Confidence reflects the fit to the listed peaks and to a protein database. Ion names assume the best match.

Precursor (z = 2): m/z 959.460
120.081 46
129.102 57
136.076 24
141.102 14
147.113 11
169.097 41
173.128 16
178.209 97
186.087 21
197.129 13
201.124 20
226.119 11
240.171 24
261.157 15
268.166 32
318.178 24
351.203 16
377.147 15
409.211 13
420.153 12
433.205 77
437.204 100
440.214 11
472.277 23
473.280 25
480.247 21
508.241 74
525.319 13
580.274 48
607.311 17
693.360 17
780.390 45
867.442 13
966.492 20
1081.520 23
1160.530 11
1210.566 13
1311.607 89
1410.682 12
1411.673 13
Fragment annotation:
- 147.113: y1
- 261.157: y2
- 318.178: y3
- 433.205: y4
- 580.274: y5
- 693.360: y6
- 780.390: y7
- 966.492: y9
- 1081.520: y10
- 1210.566: y11
- 1311.607: y12
- 1410.682: y13
- 437.204: b4
- 508.241: b5
- 607.311: b6
- 129.102: y1-H2O
- 409.211: a4
- 480.247: a5
- 141.102: int(PA-CO)
- 169.097: int(PA)
- 173.128: int(VT-CO)
- 201.124: int(VT)
- 268.166: int(PAV)
- 120.081: F immonium
- 1411.673: y13 iso1
ID: (pyro)-QDLPAVTEDSVSLFN(deam)GNK (prob. 98%)
Modifications: cyclisation to pyroglutamate on the N-terminus and deamidation on N15
Backbone bonds with an ion: 13 of 17

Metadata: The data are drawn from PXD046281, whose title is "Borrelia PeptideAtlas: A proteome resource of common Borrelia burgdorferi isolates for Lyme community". In terms of species, the sample is from Borreliella burgdorferi. Conditions of this sample: run type: fraction series; strain: B31-5A4; extract: total proteome, high pH reversed-phase fractionation; fraction: fraction 10.